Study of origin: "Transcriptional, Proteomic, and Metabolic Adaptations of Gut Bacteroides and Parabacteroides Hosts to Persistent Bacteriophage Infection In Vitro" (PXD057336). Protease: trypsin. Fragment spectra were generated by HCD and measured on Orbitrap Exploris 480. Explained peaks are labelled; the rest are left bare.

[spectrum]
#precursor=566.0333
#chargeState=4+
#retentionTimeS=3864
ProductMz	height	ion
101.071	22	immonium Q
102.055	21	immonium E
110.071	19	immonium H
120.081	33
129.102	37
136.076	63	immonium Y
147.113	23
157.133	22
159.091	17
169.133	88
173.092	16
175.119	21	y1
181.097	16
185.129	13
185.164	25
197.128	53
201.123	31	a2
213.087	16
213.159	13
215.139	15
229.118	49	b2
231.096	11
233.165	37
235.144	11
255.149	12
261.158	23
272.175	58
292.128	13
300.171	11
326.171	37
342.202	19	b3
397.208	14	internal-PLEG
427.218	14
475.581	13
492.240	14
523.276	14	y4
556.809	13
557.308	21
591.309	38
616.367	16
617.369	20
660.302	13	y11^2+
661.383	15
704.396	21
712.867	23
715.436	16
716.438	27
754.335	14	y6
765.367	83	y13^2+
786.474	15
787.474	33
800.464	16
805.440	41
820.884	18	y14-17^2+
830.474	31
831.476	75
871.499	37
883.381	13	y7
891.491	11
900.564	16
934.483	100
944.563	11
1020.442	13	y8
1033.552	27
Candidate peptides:
#1 VEIVYQPLEGLHEAC(cam)PNHR, 99%
Modified residues: carbamidomethylation on C15
Formula: C99H153N29O30S
Precursor mass error: -0.8 ppm
Intensity explained: 25%
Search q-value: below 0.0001
Precursor neutral mass: 2260.104 Da